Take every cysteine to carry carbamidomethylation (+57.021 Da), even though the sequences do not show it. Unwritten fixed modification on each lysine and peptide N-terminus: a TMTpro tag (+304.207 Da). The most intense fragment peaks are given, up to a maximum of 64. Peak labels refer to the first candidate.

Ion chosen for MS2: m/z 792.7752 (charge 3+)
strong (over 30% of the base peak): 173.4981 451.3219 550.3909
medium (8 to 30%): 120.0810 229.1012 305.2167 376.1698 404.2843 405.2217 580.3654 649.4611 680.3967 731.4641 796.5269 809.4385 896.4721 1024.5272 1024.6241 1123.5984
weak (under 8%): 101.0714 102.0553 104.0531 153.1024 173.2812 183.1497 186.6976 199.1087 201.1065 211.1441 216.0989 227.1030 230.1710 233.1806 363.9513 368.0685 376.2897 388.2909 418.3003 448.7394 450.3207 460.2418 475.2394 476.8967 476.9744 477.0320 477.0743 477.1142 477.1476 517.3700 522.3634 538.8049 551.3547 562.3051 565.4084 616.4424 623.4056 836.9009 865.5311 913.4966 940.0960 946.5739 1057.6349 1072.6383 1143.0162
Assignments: immonium Q (101.0714), immonium E (102.0553), immonium M (104.0531), immonium F (120.0810), whole tag (305.2167), internal PMF (376.1698), a1 (376.2897), b1 (404.2843), y1 (451.3219), internal PMFV (475.2394), y2 (550.3909), b2 (551.3547), y3 (649.4611), b3 (680.3967), y4 (796.5269), b4 (809.4385), b5 (896.4721), y14(2+) (913.4966), b6 (1024.5272), y6 (1024.6241), b7 (1123.5984)
Best candidate: VFEESQVAGTPMFVVK
Assignment confidence: firm
Also possible: none
Chemical formula: C97[13C]14H176N20[15N]4O30S; Calculated mass: 2375.3056 Da; Error: -0.8 ppm; Matched intensity: 46%; Backbone bonds with an ion: 12 of 15; Species: Mus musculus; Precursor neutral mass: 2375.304 Da; Residues whose order the peaks leave open: A8-T10, P11-M12

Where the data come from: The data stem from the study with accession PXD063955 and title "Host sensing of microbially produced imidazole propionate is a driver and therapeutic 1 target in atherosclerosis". Sample origin: Mus musculus. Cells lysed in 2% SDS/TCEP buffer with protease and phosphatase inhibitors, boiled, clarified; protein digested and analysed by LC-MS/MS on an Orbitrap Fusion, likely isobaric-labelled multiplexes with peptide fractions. Digestion was done with trypsin. Mass spectrometer: Orbitrap Fusion. Fragmentation method: HCD.